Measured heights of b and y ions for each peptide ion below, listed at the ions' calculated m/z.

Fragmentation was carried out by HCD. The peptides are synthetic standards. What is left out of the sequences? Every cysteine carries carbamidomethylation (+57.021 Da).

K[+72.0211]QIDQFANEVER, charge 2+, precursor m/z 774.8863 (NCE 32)
1) 175.119: 0.26 "y1"
2) 304.162: 0.09 "y2"
3) 329.182: 1.00 "b2"
4) 403.230: 0.11 "y3"
5) 442.266: 0.25 "b3"
6) 532.273: 0.11 "y4"
7) 557.293: 0.10 "b4"
8) 610.799: 0.02 "y10²⁺"
9) 646.315: 0.18 "y5"
10) 674.828: 0.01 "y11²⁺"
11) 685.352: 0.03 "b5"
12) 717.353: 0.37 "y6"
13) 832.420: 0.01 "b6"
14) 864.421: 0.30 "y7"
15) 992.480: 0.27 "y8"
16) 1017.500: 0.01 "b8"
17) 1107.506: 0.62 "y9"
18) 1146.543: 0.01 "b9"
19) 1220.591: 0.83 "y10"
20) 1348.649: 0.11 "y11"

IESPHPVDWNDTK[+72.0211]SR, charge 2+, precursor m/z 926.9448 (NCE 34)
1) 175.119: 0.28 "y1"
2) 243.134: 0.09 "b2"
3) 330.166: 0.09 "b3"
4) 563.315: 0.19 "y4"
5) 564.278: 0.17 "b5"
6) 645.310: 0.07 "y10²⁺"
7) 713.839: 0.08 "y11²⁺"
8) 762.365: 0.08 "y12²⁺"
9) 805.882: 0.05 "y13²⁺"
10) 978.464: 0.20 "y7"
11) 1093.491: 0.12 "y8"
12) 1289.612: 1.00 "y10"
13) 1426.671: 0.11 "y11"

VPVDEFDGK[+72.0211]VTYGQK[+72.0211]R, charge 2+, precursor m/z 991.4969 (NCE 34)
1) 175.119: 0.38 "y1"
2) 197.128: 0.60 "b2"
3) 375.235: 0.11 "y2"
4) 411.224: 0.19 "b4"
5) 503.294: 0.13 "y3"
6) 540.266: 0.14 "b5"
7) 560.315: 0.39 "y4"
8) 723.378: 0.29 "y5"
9) 802.362: 0.16 "b7"
10) 824.426: 1.00 "y6"
11) 923.495: 0.60 "y7"
12) 1123.611: 0.14 "y8"
13) 1180.632: 0.83 "y9"
14) 1295.659: 0.42 "y10"
15) 1442.727: 0.37 "y11"
16) 1571.770: 0.26 "y12"
17) 1686.797: 0.34 "y13"
18) 1785.865: 0.11 "y14"

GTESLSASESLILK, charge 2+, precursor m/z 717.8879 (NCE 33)
1) 147.113: 0.68 "y1"
2) 159.076: 0.23 "b2"
3) 260.197: 0.37 "y2"
4) 288.119: 0.08 "b3"
5) 373.281: 0.19 "y3"
6) 375.151: 0.15 "b4"
7) 486.365: 0.06 "y4"
8) 488.235: 0.07 "b5"
9) 573.397: 0.14 "y5"
10) 574.332: 0.40 "y11²⁺"
11) 575.267: 0.16 "b6"
12) 702.440: 0.08 "y6"
13) 789.472: 0.36 "y7"
14) 860.509: 0.43 "y8"
15) 947.541: 1.00 "y9"
16) 1060.625: 0.23 "y10"
17) 1147.657: 0.31 "y11"
18) 1175.579: 0.08 "b12"
19) 1276.699: 0.04 "y12"

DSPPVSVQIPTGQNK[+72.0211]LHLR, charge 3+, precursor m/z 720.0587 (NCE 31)
1) 175.119: 0.81 "y1"
2) 203.066: 0.17 "b2"
3) 213.135: 0.01 "y3²⁺"
4) 269.677: 0.02 "y4²⁺"
5) 288.203: 0.20 "y2"
6) 300.119: 0.03 "b3"
7) 397.172: 0.19 "b4"
8) 425.262: 0.24 "y3"
9) 426.756: 0.04 "y6²⁺"
10) 490.785: 0.06 "y7²⁺"
11) 496.240: 0.11 "b5"
12) 519.296: 0.20 "y8²⁺"
13) 538.346: 0.41 "y4"
14) 569.820: 0.02 "y9²⁺"
15) 583.272: 0.06 "b6"
16) 618.346: 0.70 "y10²⁺"
17) 674.888: 0.09 "y11²⁺"
18) 682.341: 0.01 "b7"
19) 738.462: 0.23 "y5"
20) 738.918: 0.08 "y12²⁺"
21) 788.452: 0.06 "y13²⁺"
22) 810.399: 0.02 "b8"
23) 831.968: 0.14 "y14²⁺"
24) 852.505: 0.21 "y6"
25) 867.457: 0.03 "b16²⁺"
26) 881.502: 0.07 "y15²⁺"
27) 930.029: 0.39 "y16²⁺"
28) 978.555: 0.05 "y17²⁺"
29) 980.564: 0.04 "y7"
30) 992.529: 0.02 "b18²⁺"
31) 1020.536: 0.01 "b10"
32) 1037.585: 0.21 "y8"
33) 1121.584: 0.05 "b11"
34) 1138.633: 0.01 "y9"
35) 1178.605: 0.02 "b12"
36) 1235.686: 1.00 "y10"
37) 1348.770: 0.11 "y11"
38) 1476.828: 0.06 "y12"
39) 1662.929: 0.01 "y14"

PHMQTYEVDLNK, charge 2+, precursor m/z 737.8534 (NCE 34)
1) 147.113: 0.20 "y1"
2) 235.119: 1.00 "b2"
3) 261.156: 0.26 "y2"
4) 366.159: 0.12 "b3"
5) 374.240: 0.18 "y3"
6) 444.189: 0.04 "b7²⁺"
7) 489.267: 0.14 "y4"
8) 494.218: 0.04 "b4"
9) 551.237: 0.05 "b9²⁺"
10) 588.335: 0.10 "y5"
11) 595.266: 0.05 "b5"
12) 689.327: 0.21 "y11²⁺"
13) 758.329: 0.11 "b6"
14) 880.441: 0.09 "y7"
15) 887.372: 0.13 "b7"
16) 981.489: 0.14 "y8"
17) 986.440: 0.10 "b8"
18) 1101.467: 0.17 "b9"
19) 1109.547: 0.09 "y9"
20) 1214.551: 0.04 "b10"
21) 1240.588: 0.34 "y10"

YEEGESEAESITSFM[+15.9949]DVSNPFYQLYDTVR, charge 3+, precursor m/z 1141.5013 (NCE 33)
1) 175.119: 0.40 "y1"
2) 274.187: 0.07 "y2"
3) 293.113: 0.18 "b2"
4) 375.235: 0.31 "y3"
5) 422.156: 0.09 "b3"
6) 490.262: 0.30 "y4"
7) 608.220: 0.05 "b5"
8) 651.330: 0.15 "y10²⁺"
9) 653.325: 0.35 "y5"
10) 766.409: 0.36 "y6"
11) 824.294: 0.09 "b7"
12) 894.468: 0.29 "y7"
13) 895.332: 0.13 "b8"
14) 1057.531: 0.46 "y8"
15) 1204.600: 0.18 "y9"
16) 1301.652: 1.00 "y10"
17) 1415.695: 0.23 "y11"
18) 1502.727: 0.42 "y12"
19) 1716.823: 0.08 "y14"

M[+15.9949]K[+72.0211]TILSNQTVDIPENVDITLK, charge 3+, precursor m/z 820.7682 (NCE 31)
1) 147.113: 0.31 "y1"
2) 260.197: 0.02 "y2"
3) 338.191: 0.09 "b5²⁺"
4) 348.159: 0.10 "b2"
5) 361.245: 0.08 "y3"
6) 381.707: 0.04 "b6²⁺"
7) 449.206: 0.10 "b3"
8) 474.329: 0.07 "y4"
9) 514.785: 0.27 "y9²⁺"
10) 553.282: 0.16 "b9²⁺"
11) 562.291: 0.34 "b4"
12) 589.356: 0.10 "y5"
13) 660.329: 0.02 "b11²⁺"
14) 675.375: 0.23 "b5"
15) 678.374: 0.04 "y12²⁺"
16) 762.407: 0.07 "b6"
17) 802.467: 0.08 "y7"
18) 876.450: 0.12 "b7"
19) 936.475: 0.02 "b16²⁺"
20) 1004.508: 0.06 "b8"
21) 1028.562: 1.00 "y9"
22) 1050.530: 0.01 "b18²⁺"
23) 1105.556: 0.06 "b9"
24) 1141.646: 0.03 "y10"
25) 1256.673: 0.11 "y11"
26) 1319.651: 0.03 "b11"
27) 1355.742: 0.11 "y12"

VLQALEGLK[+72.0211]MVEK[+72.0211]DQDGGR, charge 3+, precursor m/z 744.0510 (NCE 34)
1) 175.119: 0.07 "y1"
2) 213.160: 0.15 "b2"
3) 232.140: 0.05 "y2"
4) 289.162: 0.54 "y3"
5) 341.218: 0.19 "b3"
6) 404.189: 0.17 "y4"
7) 412.255: 0.16 "b4"
8) 424.199: 0.05 "y7²⁺"
9) 488.720: 0.02 "y8²⁺"
10) 512.805: 0.03 "b9²⁺"
11) 525.340: 0.08 "b5"
12) 532.247: 0.39 "y5"
13) 538.254: 0.02 "y9²⁺"
14) 603.775: 0.01 "y10²⁺"
15) 647.274: 0.63 "y6"
16) 654.382: 0.09 "b6"
17) 703.833: 0.02 "y11²⁺"
18) 711.404: 0.17 "b7"
19) 760.375: 0.01 "y12²⁺"
20) 824.488: 0.21 "b8"
21) 847.390: 0.61 "y7"
22) 976.433: 1.00 "y8"
23) 1024.604: 0.14 "b9"
24) 1075.501: 0.61 "y9"
25) 1155.644: 0.03 "b10"
26) 1206.542: 0.54 "y10"
27) 1254.713: 0.01 "b11"
28) 1406.658: 0.11 "y11"
29) 1519.742: 0.01 "y12"
30) 1576.764: 0.04 "y13"
31) 1705.806: 0.02 "y14"